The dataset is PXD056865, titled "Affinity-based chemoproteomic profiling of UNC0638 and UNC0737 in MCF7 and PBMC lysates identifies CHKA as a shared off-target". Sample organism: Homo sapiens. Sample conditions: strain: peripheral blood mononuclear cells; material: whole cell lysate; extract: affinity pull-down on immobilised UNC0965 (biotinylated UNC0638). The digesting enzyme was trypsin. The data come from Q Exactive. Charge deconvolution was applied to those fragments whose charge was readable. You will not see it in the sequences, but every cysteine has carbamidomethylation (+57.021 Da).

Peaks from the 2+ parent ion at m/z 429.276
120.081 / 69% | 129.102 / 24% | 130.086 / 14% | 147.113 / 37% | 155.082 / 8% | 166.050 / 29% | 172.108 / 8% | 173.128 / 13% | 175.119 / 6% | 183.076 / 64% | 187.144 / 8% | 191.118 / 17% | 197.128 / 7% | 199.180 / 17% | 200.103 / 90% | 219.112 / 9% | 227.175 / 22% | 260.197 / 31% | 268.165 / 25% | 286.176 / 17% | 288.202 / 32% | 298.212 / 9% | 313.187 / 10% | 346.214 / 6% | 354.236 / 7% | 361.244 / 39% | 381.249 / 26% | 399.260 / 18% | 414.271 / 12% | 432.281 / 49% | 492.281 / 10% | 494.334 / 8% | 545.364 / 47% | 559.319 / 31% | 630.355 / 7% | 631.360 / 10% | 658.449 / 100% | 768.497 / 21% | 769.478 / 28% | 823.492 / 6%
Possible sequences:
#1 AQLIATLK | 99%
Theoretical neutral mass: 856.5382 Da
Explained intensity: 69%
Bonds covered: 6 of 7
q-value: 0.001
Termini: one end was not made by the enzyme
Order not fixed by the main ion series: A1-Q2
Identified fragments: 129.10 [y1-H2O], 130.09 [y1-NH3], 147.11 [y1], 172.11 [a2], 183.08 [b2-NH3], 199.18 [int. LI-CO], 200.10 [b2], 227.18 [int. LI], 260.20 [y2], 268.17 [int. IAT-H2O], 286.18 [int. IAT], 298.21 [int. LIA], 313.19 [b3], 361.24 [y3], 399.26 [int. LIAT], 414.27 [y4-H2O], 432.28 [y4], 545.36 [y5], 658.45 [y6], 768.50 [y7-H2O], 769.48 [y7-NH3]